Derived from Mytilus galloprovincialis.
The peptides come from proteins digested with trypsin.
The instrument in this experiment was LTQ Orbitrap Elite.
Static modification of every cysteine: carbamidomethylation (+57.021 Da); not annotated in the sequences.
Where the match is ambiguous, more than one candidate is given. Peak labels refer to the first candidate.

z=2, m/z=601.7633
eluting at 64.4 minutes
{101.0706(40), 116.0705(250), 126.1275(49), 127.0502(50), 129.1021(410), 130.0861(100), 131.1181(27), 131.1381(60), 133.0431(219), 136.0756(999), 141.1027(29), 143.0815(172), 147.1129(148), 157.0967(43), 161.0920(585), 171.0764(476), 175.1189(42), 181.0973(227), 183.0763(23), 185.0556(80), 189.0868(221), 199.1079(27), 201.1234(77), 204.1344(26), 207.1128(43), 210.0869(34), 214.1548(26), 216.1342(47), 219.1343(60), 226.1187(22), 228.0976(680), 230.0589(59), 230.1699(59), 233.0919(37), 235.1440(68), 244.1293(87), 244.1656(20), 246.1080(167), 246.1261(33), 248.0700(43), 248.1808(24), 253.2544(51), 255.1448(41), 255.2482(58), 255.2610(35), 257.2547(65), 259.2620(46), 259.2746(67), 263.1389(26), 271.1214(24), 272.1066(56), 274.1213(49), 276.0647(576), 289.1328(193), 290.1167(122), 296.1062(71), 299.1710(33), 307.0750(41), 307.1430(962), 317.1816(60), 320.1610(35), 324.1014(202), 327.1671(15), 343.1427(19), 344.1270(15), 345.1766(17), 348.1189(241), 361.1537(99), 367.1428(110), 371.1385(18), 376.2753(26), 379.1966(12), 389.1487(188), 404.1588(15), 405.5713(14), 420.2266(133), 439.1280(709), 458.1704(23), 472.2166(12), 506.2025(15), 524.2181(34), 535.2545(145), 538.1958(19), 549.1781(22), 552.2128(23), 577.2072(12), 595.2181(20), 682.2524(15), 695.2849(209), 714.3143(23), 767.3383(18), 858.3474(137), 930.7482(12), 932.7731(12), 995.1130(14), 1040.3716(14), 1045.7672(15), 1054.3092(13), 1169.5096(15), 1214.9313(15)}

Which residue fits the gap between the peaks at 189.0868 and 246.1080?
Gap 57.0212: glycine (G), residue mass 57.0215.

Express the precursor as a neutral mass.
A neutral mass of 1201.512 Da follows from (m/z − 1.00728) × 2.

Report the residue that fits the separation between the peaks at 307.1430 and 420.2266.
Measured gap 113.0836 versus residue mass 113.0841: a match to leucine or isoleucine (L/I).

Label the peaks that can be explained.
147.11 = y1 | 307.14 = y2 | 420.23 = y3 | 535.25 = y4 | 695.28 = y5 | 858.35 = y6 | 189.09 = b2 | 246.11 = b3 | 345.18 = b4 | 129.10 = y1-H2O | 130.09 = y1-NH3 | 289.13 = y2-H2O | 290.12 = y2-NH3 | 171.08 = b2-H2O | 228.10 = b3-H2O | 327.17 = b4-H2O | 161.09 = a2 | 317.18 = a4 | 157.10 = internal-GV | 226.12 = internal-SGV-H2O | 235.14 = internal-VY-CO | 244.13 = internal-SGV | 246.13 = internal-IC-CO | 248.07 = internal-CD-CO | 263.14 = internal-VY | 274.12 = internal-IC | 276.06 = internal-CD | 296.11 = internal-YC-CO | 320.16 = internal-GVY | 324.10 = internal-YC | 389.15 = internal-CDI | 439.13 = internal-YCD | 538.20 = internal-VYCD | 549.18 = internal-CDIC | 552.21 = internal-YCDI | 133.04 = Imm-C(cam) | 136.08 = Imm-Y

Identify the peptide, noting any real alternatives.
#1 TSGVYCDICK: high, 99%

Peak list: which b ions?
b2, b3 and b4.

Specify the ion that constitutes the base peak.
Identity of m/z 136.0756: Imm-Y - the immonium ion of tyrosine.

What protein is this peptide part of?
Saposin (MGAL_10B011361, A0A8B6D0W8), residues 385 to 394.